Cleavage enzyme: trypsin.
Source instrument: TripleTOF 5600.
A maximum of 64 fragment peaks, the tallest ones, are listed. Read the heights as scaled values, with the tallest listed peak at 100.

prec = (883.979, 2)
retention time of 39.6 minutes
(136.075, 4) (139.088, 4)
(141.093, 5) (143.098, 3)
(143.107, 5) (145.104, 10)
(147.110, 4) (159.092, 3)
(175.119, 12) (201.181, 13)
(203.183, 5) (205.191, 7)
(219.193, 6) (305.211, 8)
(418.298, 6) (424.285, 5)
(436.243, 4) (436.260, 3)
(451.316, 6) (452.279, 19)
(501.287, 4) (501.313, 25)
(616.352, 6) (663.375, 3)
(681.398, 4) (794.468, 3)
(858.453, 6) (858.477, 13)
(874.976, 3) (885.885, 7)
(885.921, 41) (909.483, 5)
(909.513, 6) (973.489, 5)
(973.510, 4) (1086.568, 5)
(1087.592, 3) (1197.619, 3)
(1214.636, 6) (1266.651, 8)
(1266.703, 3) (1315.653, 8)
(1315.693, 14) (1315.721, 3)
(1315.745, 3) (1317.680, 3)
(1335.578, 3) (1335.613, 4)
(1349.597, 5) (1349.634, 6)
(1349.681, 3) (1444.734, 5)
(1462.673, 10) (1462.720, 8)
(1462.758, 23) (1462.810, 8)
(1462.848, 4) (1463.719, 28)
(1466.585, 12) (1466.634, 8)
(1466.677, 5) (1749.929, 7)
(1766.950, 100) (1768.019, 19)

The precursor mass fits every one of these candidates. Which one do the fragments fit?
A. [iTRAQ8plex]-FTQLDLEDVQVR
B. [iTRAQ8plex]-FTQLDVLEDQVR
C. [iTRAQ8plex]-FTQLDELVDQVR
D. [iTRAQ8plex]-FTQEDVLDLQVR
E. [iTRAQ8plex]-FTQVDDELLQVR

(A)
Ion types: b and y; matched: 13 for A, 10 for B, 11 for C, 6 for D and 6 for E.

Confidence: 0.99
Marked peaks: {"175.119": "y1", "305.211": "whole tag", "424.285": "a1", "452.279": "b1", "501.313": "y4", "616.352": "y5", "663.375": "b3-H2O", "681.398": "b3", "794.468": "b4", "858.477": "y7", "874.976": "precursor-H2O++", "909.483": "b5", "973.489": "y8", "1086.568": "y9", "1197.619": "y10-NH3", "1214.636": "y10", "1266.651": "b8", "1315.693": "y11", "1766.950": "precursor"}